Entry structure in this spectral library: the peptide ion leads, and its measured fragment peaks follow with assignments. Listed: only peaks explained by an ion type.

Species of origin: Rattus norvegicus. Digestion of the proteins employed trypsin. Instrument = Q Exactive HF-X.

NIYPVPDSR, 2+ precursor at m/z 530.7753
(200.140,100%) "a2"
(228.130,34%) "b2"
(262.150,61%) "y2"
(335.680,5%) "y6(2+)"
(391.200,8%) "b3"
(457.200,12%) "y4-17"
(474.230,26%) "y4"
(573.290,5%) "y5"
(670.350,76%) "y6"
(833.410,41%) "y7"
Estimated probability: 99%

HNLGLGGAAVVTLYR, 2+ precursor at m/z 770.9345
(235.080,23%) "b2-17"
(252.110,100%) "b2"
(347.180,46%) "b3-18"
(365.190,20%) "b3"
(422.220,14%) "b4"
(535.300,15%) "b5"
(552.320,7%) "y4"
(762.420,16%) "prec-17(2+)"
(821.490,10%) "y7"
(892.520,8%) "y8"
(949.540,16%) "y9"
(1006.570,77%) "y10"
(1119.650,20%) "y11"
(1176.680,62%) "y12"
(1289.760,60%) "y13"
(1403.800,33%) "y14"
Estimated probability: 99%

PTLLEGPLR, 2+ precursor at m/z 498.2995
(294.180,5%) "b3-18"
(312.190,9%) "b3"
(397.280,1%) "a4"
(407.270,1%) "b4-18"
(425.270,2%) "b4"
(440.770,20%) "y8-18(2+)"
(449.770,33%) "y8(2+)"
(489.290,4%) "prec-18(2+)"
(536.300,1%) "b5-18"
(554.320,3%) "b5"
(593.340,1%) "b6-18"
(611.340,1%) "b6"
(708.390,3%) "b7"
(880.530,3%) "y8-18"
(881.510,3%) "y8-17"
(898.540,100%) "y8"
Estimated probability: 95%